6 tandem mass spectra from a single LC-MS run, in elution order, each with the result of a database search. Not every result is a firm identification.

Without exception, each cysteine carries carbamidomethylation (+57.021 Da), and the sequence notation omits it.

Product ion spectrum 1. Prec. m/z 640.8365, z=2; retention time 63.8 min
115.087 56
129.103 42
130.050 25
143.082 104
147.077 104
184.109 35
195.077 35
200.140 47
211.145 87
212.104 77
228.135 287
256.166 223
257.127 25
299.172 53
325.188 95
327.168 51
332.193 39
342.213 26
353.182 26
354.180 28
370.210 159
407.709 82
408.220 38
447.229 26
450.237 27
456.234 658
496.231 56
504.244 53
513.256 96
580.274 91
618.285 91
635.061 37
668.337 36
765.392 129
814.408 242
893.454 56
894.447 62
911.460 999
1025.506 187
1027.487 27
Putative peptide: AAINPPVNGN(+0.98)GKQ
Confidence: 95%
Chemical formula: C54H89N17O19
Calculated monoisotopic mass: 1279.6521 Da
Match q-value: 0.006
Protein: Glutathione S-transferase P (gst-1, P10299)
Marked peaks: a2 = 115.087, y1-NH3 = 130.050, b2 = 143.082, y1 = 147.077, int(NP-CO) = 184.109, int(IN-CO) = 200.140, int(NP) = 212.104, int(IN) = 228.135, b3 = 256.166, int(AIN) = 299.172, int(INP) = 325.188, y3 = 332.193, a4 = 342.213, b4-NH3 = 353.182, b4 = 370.210, y8 2+ = 407.709, b5-NH3 = 450.237, y9 2+ = 456.234, y5 = 504.244, y10 2+ = 513.256, int(PPVNGN(+0.98)) = 580.274, y6 = 618.285, y8 = 814.408, y9 = 911.460, y10 = 1025.506

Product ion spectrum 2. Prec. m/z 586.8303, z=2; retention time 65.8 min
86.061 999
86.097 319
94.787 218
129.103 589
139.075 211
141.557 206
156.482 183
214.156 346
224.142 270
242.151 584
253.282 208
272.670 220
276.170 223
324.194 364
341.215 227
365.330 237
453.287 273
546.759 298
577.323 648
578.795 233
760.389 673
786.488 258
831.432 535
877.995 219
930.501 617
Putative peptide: unknown

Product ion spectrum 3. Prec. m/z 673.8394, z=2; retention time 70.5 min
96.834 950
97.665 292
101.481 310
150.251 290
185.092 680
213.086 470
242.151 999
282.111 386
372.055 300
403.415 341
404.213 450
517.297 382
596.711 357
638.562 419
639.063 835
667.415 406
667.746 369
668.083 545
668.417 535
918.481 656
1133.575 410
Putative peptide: IQEGNSNDLLSR isolated at M+1
Confidence: 25%
Also possible: IQEGNSN(+0.98)DLLSR [5%]; IQEGN(+0.98)SNDLLSR [5%]
Marked peaks under the best match: b2 = 242.151, y8 = 918.481

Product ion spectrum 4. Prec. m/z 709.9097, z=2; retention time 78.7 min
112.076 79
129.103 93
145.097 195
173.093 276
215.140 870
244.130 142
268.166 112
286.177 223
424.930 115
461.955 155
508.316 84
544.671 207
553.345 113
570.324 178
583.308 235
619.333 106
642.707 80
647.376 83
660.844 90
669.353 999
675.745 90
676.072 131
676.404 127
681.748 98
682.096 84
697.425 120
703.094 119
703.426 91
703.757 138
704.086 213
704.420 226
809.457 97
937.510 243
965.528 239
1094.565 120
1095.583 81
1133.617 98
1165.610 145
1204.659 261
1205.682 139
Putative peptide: KDVQVPAAQPVAPV
Confidence: 90%
Chemical formula: C64H107N17O19
Calculated monoisotopic mass: 1417.7929 Da
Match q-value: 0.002
Protein: Small ribosomal subunit protein uS3 (rps-3, P48152)
Marked peaks: y2 = 215.140, b2 = 244.130, y3-H2O = 268.166, y3 = 286.177, b5 = 570.324, b8 = 809.457, b9 = 937.510, b11 = 1133.617, b12 = 1204.659

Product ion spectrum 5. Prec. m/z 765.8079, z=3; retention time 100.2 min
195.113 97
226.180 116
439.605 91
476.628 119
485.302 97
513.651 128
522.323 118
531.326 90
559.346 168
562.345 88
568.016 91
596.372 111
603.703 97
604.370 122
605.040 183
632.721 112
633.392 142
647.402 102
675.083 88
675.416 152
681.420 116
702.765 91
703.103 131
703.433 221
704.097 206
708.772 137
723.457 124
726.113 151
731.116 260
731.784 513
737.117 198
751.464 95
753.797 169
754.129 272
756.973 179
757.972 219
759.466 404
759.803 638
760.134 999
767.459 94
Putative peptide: unknown

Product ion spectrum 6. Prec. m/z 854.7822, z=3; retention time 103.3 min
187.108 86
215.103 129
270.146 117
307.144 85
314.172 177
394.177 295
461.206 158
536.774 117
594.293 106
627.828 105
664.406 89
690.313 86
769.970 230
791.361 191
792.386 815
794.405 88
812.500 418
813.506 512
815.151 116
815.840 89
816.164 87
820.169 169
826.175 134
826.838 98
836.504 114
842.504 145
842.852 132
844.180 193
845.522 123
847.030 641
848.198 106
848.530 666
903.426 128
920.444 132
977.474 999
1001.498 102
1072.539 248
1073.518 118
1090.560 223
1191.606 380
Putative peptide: no peptide assigned

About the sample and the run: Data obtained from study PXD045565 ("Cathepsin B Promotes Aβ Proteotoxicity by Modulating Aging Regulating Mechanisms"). The sample analysed here came from Caenorhabditis elegans. Recorded for this sample: material: whole worm protein extract; extract: anti-Cy5 immunoprecipitation of probe-labelled proteins, gel band 20-70 kDa. Protease for the digest: trypsin. Tandem mass spectra were obtained on Q Exactive by means of HCD fragmentation.